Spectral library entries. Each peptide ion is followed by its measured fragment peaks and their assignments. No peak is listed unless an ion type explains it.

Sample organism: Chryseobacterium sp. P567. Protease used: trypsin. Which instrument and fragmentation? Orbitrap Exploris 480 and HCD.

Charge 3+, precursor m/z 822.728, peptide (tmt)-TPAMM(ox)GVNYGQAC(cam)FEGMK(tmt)
120.081 <38>[Imm-F]  136.076 <77>[Imm-Y]  186.087 <12>[internal-GQ]  230.170 <96>[tag ion]  232.075 <12>[internal-AC(cam)]
250.118 <13>[internal-NY-CO]  278.113 <18>[internal-NY]  331.218 <37>[b1]  376.276 <100>[y1]  499.307 <25>[b3]
507.315 <18>[y2]  564.337 <78>[y3]  630.348 <59>[b4]  693.380 <42>[y4]  770.408 <11>[b6-CH4SO]
777.383 <24>[b5]  834.403 <31>[b6]  840.446 <40>[y5]  933.473 <33>[b7]  1000.478 <35>[y6]
1047.514 <28>[b8]  1071.516 <28>[y7]  1256.591 <14>[y9]
Chance of being right: 0.99

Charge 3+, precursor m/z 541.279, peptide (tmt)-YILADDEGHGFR
110.071 <69>[Imm-H]  112.087 <4>[Imm-R-NH3]  120.081 <7>[Imm-F]  136.076 <8>[Imm-Y]  158.092 <6>[y1-NH3]
159.076 <3>[internal-AD-CO]  167.093 <8>[internal-GH-CO]  175.119 <27>[y1]  187.071 <7>[internal-AD]  195.088 <14>[internal-GH]
217.082 <4>[internal-DE-CO]  230.170 <24>[tag ion]  231.061 <4>[internal-DD]  245.077 <4>[internal-DE]  252.109 <4>[internal-GHG]
258.638 <36>[y4^2]  287.148 <16>[y5^2]  300.155 <3>[internal-LAD]  302.098 <6>[internal-ADD]  322.187 <7>[y2]
342.664 <16>[y6-H2O^2]  351.670 <4>[y6^2]  362.182 <5>[y3-NH3]  365.239 <12>[a1]  379.209 <60>[y3]
393.234 <59>[b1]  409.183 <6>[y7^2]  478.323 <14>[a2]  499.241 <3>[y4-NH3]  506.318 <100>[b2]
516.268 <22>[y4]  556.260 <4>[y5-NH3]  573.289 <52>[y5]  591.409 <4>[a3]  619.402 <64>[b3]
684.321 <11>[y6-H2O]  690.438 <20>[b4]  702.326 <21>[y6]  805.465 <23>[b5]  817.358 <18>[y7]
920.491 <32>[b6]  932.384 <17>[y8]  1003.422 <15>[y9]  1049.537 <5>[b7]  1106.557 <9>[b8]
1116.506 <4>[y10]
Chance of being right: 0.99

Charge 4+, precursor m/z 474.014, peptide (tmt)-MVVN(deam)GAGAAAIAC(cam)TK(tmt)
133.043 <26>[Imm-C(cam)]  200.102 <13>[internal-AGA]  230.170 <59>[tag ion]  256.165 <8>[internal-AAI]  271.140 <11>[internal-AGAA]
319.179 <9>[y3^2]  333.216 <6>[a1]  361.211 <34>[b1]  376.276 <100>[y1]  432.285 <11>[a2]
460.279 <67>[b2]  477.323 <49>[y2]  559.347 <46>[b3]  637.353 <26>[y3]  674.372 <9>[b4]
690.379 <7>[y4-H2O]  708.390 <31>[y4]  731.396 <36>[b5]  802.432 <6>[b6]  859.453 <24>[b7]
930.487 <11>[b8]  1072.561 <7>[b10]
Chance of being right: 0.99

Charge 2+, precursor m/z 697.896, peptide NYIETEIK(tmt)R
112.087 <3>[Imm-R-NH3]  136.076 <25>[Imm-Y]  175.119 <33>[y1]  230.170 <19>[tag ion]  243.134 <4>[internal-IE]
249.160 <4>[internal-YI-CO]  250.118 <100>[a2]  261.087 <4>[b2-NH3]  277.154 <2>[internal-YI]  278.113 <57>[b2]
374.171 <2>[b3-NH3]  387.756 <3>[y4^2]  391.197 <20>[b3]  438.279 <28>[y5^2]  502.800 <5>[y6^2]
515.350 <9>[y2-NH3]  520.238 <3>[b4]  532.376 <4>[y2]  559.343 <20>[y7^2]  628.434 <8>[y3-NH3]
640.874 <24>[y8^2]  645.460 <8>[y3]  688.892 <13>[parent-H2O^2]  689.383 <63>[parent-NH3^2]  701.443 <2>[internal-TEIK(tmt)]
732.318 <3>[b6-H2O]  757.477 <8>[y4-NH3]  774.503 <7>[y4]  858.524 <13>[y5-NH3]  875.550 <21>[y5]
986.583 <8>[y6-H2O]  987.566 <22>[y6-NH3]  1004.592 <51>[y6]  1100.651 <11>[y7-NH3]  1117.677 <36>[y7]
Chance of being right: 0.99